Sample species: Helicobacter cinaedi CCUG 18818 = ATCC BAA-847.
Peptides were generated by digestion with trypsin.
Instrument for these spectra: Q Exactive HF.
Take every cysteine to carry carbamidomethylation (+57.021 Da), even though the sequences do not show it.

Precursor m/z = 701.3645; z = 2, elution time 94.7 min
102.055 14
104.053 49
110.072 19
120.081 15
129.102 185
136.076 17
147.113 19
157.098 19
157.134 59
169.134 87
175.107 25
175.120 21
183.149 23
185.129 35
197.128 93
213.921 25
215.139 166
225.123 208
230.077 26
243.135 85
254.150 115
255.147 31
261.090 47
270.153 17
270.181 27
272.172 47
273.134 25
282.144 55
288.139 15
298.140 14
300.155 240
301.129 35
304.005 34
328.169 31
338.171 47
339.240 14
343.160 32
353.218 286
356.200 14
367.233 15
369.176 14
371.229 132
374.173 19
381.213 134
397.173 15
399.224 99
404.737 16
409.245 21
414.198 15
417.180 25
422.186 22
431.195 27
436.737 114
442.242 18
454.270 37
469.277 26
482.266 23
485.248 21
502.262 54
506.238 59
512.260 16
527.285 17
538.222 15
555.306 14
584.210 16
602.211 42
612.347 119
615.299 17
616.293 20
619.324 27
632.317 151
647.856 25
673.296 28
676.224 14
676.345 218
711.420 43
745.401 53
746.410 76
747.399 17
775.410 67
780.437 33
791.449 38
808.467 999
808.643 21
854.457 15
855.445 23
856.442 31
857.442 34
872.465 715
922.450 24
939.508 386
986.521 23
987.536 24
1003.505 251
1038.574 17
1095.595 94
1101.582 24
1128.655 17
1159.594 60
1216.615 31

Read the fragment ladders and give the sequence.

With a charge of 2+, the precursor at m/z 701.3645 amounts to 1400.714 Da as a neutral molecule.

y series (read from the C-terminus; start 19.018, water plus a proton):
y1 175.120: +156.102 = R
y2 272.172: +97.052 = P
y4 506.238: +234.066 = a mass that would fit M(+15.99) + S
y5 619.324: +113.086 = L/I
y6 676.345: +57.021 = G
y7 775.410: +99.065 = V
y8 872.465: +97.055 = P
y9 1003.505: +131.040 = M
y? 1159.594: +156.089 = a mass that would fit R, or G + V
From the last y ion up to MH+: 242.13 = a mass that would fit E + L/I, or K + N

b ions read from the N-terminal end; the starting point is a proton (1.007):
b2 243.135: +242.128 = a mass that would fit E + L/I, or K + N
b3 300.155: +57.020 = G
b4 399.224: +99.069 = V

That gives [242.128 Da]GVMPVGL[234.066 Da]PR; these steps do not settle the rest. L = Leu or Ile.

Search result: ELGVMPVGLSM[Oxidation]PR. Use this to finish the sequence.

242.128 = EL (calculated 242.127)
234.066 = SM[Oxidation] (calculated 234.067)
The whole peptide comes to 1400.716 Da, against 1400.714 measured.

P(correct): 0.99
Peak identities: 808.467 = y8-CH4SO; 872.465 = y8; 939.508 = y9-CH4SO; 1003.505 = y9; 300.155 = b3; 676.345 = y6; 225.123 = b2-H2O; 215.139 = a2; 381.213 = b4-H2O; 371.229 = a4; 612.347 = y6-CH4SO; 254.150 = internal PVG; 436.737 = y8 2+; 399.224 = b4; 1095.595 = y11-CH4SO; 243.135 = b2; 775.410 = y7; 1159.594 = y11; 506.238 = y4; 282.144 = b3-H2O; 502.262 = y9 2+; 104.053 = imm M; 272.172 = y2; 328.169 = internal VMP; 255.147 = y2-NH3; 619.324 = y5; 270.181 = internal LGV; 855.445 = y8-NH3; 175.120 = y1; 442.242 = y4-CH4SO; 1038.574 = y10-CH4SO; 404.737 = y8-CH4SO 2+; 288.139 = internal GVM; 854.457 = y8-H2O; 367.233 = internal PVGL; 102.055 = a1